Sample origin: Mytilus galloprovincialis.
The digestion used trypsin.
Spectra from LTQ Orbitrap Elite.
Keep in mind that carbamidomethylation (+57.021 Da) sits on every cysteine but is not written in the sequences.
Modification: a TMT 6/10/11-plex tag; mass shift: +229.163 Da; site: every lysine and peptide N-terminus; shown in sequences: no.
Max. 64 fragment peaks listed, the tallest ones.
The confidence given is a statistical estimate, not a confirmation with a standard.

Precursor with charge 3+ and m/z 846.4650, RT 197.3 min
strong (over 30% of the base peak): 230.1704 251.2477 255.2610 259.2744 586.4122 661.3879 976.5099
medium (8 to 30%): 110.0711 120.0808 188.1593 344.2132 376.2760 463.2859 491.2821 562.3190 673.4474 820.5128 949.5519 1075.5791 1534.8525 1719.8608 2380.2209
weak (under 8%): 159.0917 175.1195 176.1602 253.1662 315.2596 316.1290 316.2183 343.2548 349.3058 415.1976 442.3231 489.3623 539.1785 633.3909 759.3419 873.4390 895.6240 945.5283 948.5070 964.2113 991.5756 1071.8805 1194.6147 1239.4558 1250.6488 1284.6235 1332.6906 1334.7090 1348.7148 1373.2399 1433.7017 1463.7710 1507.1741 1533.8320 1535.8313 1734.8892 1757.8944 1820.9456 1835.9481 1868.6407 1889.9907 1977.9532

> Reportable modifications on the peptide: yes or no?
No, nothing to report.

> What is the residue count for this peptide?
Peptide length = 17 residues.

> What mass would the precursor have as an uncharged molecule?
Multiplying (m/z − 1.00728) by 3 gives a neutral mass of 2536.373 Da.

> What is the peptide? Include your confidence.
1. NFAVWEVLREDEFSPLK, 0.99

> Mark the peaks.
y(1) +K at 376.2760, y(2) +L at 489.3623, y(3) +P at 586.4122, y(4) +S at 673.4474, y(5) +F at 820.5128, y(6) +E at 949.5519, b(1) +N at 344.2132, b(2) +F at 491.2821, b(3) +A at 562.3190, b(4) +V at 661.3879, b(6) +WE at 976.5099, b(7) +V at 1075.5791, y(9)-NH3 at 1332.6906, a(1) at 316.2183, a(2) at 463.2859, a(4) at 633.3909, int. VWE at 415.1976, F immonium at 120.0808, W immonium at 159.0917, cleaved tag at 230.1704

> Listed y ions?
y1, y2, y3, y4, y5 and y6.

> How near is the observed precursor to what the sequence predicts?
With a calculated m/z of 846.4650, the error comes to 0.0 ppm.

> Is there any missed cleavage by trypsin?
Yes, 1; the enzyme did not cut after R9.

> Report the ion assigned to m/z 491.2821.
m/z 491.2821 = b(2); the first 2 residues (NF), charge 1+.